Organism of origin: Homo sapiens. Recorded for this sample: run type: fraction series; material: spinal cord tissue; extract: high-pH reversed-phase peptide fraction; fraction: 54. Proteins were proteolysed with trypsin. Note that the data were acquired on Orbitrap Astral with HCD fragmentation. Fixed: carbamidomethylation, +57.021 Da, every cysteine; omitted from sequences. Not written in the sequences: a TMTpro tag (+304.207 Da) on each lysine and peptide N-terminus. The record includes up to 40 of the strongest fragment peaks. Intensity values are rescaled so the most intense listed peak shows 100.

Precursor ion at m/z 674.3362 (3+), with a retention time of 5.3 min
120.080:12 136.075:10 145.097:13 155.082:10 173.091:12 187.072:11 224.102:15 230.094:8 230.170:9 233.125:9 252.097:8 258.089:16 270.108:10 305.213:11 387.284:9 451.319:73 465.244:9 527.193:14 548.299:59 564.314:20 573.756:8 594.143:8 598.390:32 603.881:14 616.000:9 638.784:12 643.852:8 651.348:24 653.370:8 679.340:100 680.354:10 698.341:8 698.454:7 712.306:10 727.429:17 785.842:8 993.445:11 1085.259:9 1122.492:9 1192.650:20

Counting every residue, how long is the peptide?
Residue count: 12.

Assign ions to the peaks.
[(451.319, "y1 +K"), (598.390, "y2 +F"), (727.429, "y3 +E"), (548.299, "b2 +EN"), (679.340, "b3 +M"), (993.445, "b6 +PCG"), (1122.492, "b7 +E"), (651.348, "a3"), (145.097, "int TA-CO"), (155.082, "int TA-H2O"), (173.091, "int TA"), (187.072, "int GE"), (230.094, "int PC-CO"), (258.089, "int PC"), (120.080, "imm F"), (305.213, "cleaved tag")]

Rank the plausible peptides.
ENMPCGETAEFK
Confidence in the match: 0.99

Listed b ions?
b2, b3, b6 and b7.

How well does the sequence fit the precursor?
The computed m/z is 674.3370; the error is therefore -1.1 ppm.

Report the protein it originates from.
Oxidation resistance protein 1 (OXR1, Q8N573), residues 467 to 478.